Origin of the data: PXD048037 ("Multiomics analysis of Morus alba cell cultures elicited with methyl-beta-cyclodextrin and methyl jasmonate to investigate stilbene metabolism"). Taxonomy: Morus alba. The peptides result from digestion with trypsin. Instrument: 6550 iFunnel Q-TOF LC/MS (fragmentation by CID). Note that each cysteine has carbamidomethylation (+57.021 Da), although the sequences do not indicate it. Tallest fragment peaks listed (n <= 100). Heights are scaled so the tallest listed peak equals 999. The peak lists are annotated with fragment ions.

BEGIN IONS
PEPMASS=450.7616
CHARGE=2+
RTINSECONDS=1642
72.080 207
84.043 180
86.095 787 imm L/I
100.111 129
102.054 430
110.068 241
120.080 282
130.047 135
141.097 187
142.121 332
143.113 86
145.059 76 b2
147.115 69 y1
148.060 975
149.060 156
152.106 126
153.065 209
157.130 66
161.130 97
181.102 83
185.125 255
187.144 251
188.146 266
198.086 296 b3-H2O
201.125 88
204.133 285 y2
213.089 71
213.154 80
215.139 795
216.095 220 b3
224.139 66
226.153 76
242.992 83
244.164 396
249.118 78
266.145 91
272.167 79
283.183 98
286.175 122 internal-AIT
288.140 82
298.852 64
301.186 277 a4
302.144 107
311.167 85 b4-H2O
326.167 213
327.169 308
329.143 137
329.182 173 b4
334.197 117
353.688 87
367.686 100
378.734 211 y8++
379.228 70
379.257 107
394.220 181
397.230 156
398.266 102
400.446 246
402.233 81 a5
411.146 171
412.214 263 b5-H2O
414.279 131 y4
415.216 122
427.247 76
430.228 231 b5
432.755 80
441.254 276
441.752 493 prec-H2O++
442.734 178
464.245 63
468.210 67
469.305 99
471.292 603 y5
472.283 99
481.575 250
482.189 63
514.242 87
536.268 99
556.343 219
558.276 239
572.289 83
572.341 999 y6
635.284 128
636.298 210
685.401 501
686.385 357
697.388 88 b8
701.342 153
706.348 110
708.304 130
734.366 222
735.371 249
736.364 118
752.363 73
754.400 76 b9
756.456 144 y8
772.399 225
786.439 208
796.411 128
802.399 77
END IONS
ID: GSAITGPIGK
How sure: near certain, 99%
Backbone bonds with an ion: 7 of 9 | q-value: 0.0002 | Stretches of unproven order: G1-S2, P7-I8